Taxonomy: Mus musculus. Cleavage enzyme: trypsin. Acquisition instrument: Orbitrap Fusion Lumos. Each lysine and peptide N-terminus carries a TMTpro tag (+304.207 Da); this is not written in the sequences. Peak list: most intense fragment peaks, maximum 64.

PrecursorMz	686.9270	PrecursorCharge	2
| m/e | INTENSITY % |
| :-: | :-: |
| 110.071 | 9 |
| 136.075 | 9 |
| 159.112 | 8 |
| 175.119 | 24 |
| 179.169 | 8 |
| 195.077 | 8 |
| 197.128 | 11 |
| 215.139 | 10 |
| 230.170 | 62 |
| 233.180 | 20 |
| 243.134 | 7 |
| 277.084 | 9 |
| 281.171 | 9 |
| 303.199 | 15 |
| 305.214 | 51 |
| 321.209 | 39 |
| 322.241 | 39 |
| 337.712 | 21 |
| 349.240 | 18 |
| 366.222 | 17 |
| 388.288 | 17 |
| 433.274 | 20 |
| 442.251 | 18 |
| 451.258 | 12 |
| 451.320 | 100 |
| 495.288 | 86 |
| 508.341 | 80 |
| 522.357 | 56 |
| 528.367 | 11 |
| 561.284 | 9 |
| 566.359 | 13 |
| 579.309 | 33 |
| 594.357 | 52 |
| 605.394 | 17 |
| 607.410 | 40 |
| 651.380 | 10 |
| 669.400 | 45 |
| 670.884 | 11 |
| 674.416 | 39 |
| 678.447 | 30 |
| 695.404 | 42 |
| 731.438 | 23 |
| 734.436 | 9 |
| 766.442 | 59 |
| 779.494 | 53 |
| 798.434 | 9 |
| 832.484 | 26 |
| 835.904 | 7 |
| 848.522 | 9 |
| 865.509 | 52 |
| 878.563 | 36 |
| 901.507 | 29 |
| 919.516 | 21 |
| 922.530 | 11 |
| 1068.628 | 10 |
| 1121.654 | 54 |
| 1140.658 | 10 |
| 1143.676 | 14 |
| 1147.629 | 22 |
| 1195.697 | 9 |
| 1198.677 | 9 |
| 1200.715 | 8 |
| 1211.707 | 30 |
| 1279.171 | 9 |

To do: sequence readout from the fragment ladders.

The precursor ion (m/z 686.9270, charge 2+) has a neutral mass of 1371.839 Da.

Start at 19.018 (water plus a proton) and follow the y series from the C-terminus:
y1 451.320: +432.302 = K(+304.21)
y2 508.341: +57.021 = G
y3 607.410: +99.069 = V
y4 678.447: +71.037 = A
y5 779.494: +101.047 = T
y6 878.563: +99.069 = V
Mass difference, last y ion to MH+: 494.28 = W(+3.99) with the terminal +304.21

In the b series, reading runs from the N-terminus and begins at a proton (1.007):
b1 495.288: +494.281 = W(+3.99) with the terminal +304.21
b2 594.357: +99.069 = V
b3 695.404: +101.047 = T
b4 766.442: +71.038 = A
b5 865.509: +99.067 = V
b6 922.530: +57.021 = G
Mass difference, last b ion to MH+ minus H2O: 432.31 = K(+304.21)

Calculated mass 1371.837 Da; matched peptide W[Trp->Kynurenin]VTAVGK.

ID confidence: highly likely
Identified fragments:
451.320,y1 +K
508.341,y2 +G
607.410,y3 +V
678.447,y4 +A
779.494,y5 +T
878.563,y6 +V
495.288,b1 +W[Trp->Kynurenin]
594.357,b2 +V
695.404,b3 +T
766.442,b4 +A
865.509,b5 +V
922.530,b6 +G
566.359,a2
305.214,intact tag